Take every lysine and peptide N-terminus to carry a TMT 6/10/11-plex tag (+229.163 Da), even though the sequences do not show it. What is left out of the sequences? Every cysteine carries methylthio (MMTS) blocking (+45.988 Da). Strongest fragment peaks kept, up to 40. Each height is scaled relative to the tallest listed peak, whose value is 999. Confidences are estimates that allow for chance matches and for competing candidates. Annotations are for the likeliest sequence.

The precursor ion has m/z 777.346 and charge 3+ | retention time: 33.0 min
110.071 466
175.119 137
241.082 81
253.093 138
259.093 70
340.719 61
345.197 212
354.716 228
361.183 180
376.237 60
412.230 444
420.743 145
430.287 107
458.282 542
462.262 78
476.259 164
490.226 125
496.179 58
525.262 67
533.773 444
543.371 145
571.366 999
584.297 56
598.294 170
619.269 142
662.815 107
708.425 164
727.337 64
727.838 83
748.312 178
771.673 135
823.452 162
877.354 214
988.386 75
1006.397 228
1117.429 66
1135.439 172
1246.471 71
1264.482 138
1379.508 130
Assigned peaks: 571.366: b3; 458.282: b2; 110.071: immonium H; 412.230: b5++; 533.773: b7++; 354.716: b4++; 1006.397: y8; 877.354: y7; 345.197: b1; 361.183: y3; 748.312: y6; 1135.439: y9; 598.294: b8++; 476.259: b6++; 708.425: b4; 823.452: b5; 543.371: a3; 619.269: y5; 1264.482: y10; 253.093: internal-HD; 175.119: y1; 771.673: prec-NH3+++; 1379.508: y11; 490.226: y4; 430.287: a2; 662.815: b9++; 727.838: b10++ M+1; 241.082: internal-EE-H2O; 988.386: y8-H2O; 1246.471: y10-H2O; 259.093: internal-EE; 525.262: b7-NH3++; 1117.429: y9-H2O; 727.337: b10++; 496.179: internal-HDQD
Assignment: DLIHDQDEEEEEEEGQ(deam)R
P(correct): 0.98
Alternatives: none
Mods: deamidation on Q16 | Elemental formula: C91[13C]4H145N24[15N]O43 | Explained intensity: 95% | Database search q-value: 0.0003 | From protein: NSFL1 cofactor p47 (Nsfl1c, Q9CZ44) | Residues: 77-93 | Measured neutral mass: 2329.016 Da | Stretches of unproven order: G15-Q16

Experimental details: Organism(s): Mus musculus. Sample details: strain: C57BL/6J; material: quadriceps muscle; extract: TiO2 phosphopeptide enrichment (acetyl-lysine flow-through); sex: male; mixed groups: young, aged, aged + Corylin, pooled reference. Enzyme: trypsin. Data acquired on Orbitrap Fusion Lumos.